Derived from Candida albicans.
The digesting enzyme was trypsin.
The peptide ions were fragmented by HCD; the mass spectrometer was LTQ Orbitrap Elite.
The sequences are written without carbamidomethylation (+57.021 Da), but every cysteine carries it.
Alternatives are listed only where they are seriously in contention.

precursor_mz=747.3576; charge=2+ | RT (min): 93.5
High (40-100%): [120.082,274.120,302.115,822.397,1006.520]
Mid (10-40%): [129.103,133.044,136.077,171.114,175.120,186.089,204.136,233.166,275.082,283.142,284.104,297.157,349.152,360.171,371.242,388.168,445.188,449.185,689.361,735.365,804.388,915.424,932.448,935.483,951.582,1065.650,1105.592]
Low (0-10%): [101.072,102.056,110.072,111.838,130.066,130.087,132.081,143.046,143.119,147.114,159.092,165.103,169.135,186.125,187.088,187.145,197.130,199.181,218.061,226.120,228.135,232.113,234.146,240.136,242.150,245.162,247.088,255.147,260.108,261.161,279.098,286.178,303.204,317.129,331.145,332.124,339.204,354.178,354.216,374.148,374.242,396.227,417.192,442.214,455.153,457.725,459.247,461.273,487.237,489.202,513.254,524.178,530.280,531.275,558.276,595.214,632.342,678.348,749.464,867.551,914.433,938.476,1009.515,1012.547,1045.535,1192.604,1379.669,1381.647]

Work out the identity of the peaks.
147.11 is y1; 204.14 is y2; 303.20 is y3; 374.24 is y4; 461.27 is y5; 632.34 is y7; 689.36 is y8; 804.39 is y9; 932.45 is y10; 1045.54 is y11; 1192.60 is y12; 302.12 is b2; 449.19 is b3; 129.10 is y1-H2O; 130.09 is y1-NH3; 186.13 is y2-H2O; 286.18 is y3-NH3; 914.43 is y10-H2O; 915.42 is y10-NH3; 457.73 is y10-H2O²⁺; 284.10 is b2-H2O; 274.12 is a2; 228.14 is internal AVG; 101.07 is Imm-Q; 120.08 is Imm-F; 159.09 is Imm-W

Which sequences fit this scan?
  DWFIQN[Deamidated]GGNSAVGK (almost certain)

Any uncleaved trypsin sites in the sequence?
No site was missed.

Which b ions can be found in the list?
b2 and b3.

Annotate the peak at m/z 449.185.
The peak at m/z 449.185 is the ion b3, which here means the first 3 residues (DWF), charge 1+.